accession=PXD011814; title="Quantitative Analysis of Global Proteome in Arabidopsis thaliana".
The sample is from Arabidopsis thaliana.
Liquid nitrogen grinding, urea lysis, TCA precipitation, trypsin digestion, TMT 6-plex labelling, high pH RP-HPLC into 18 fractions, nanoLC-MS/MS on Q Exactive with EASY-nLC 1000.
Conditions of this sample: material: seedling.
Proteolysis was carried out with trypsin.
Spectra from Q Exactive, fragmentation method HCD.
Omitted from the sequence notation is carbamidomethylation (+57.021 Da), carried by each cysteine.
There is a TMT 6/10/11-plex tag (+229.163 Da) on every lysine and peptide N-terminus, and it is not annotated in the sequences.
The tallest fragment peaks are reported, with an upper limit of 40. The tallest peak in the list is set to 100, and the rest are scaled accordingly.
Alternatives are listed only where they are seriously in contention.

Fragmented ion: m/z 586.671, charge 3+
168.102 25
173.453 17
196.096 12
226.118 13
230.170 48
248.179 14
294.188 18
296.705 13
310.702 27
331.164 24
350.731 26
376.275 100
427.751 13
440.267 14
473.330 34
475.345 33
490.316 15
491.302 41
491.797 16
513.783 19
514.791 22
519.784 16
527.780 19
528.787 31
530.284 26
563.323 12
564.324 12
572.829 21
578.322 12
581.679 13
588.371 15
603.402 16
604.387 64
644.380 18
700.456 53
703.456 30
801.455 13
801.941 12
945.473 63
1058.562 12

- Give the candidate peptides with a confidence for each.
  SDVLADDLLPNK (very high)

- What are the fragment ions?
  whole tag = 230.170; y3^2 = 294.188; y4^2 = 350.731; y1 = 376.275; y2 = 490.316; y7-NH3^2 = 513.783; b4 = 644.380; y4 = 700.456; b7 = 945.473; b8 = 1058.562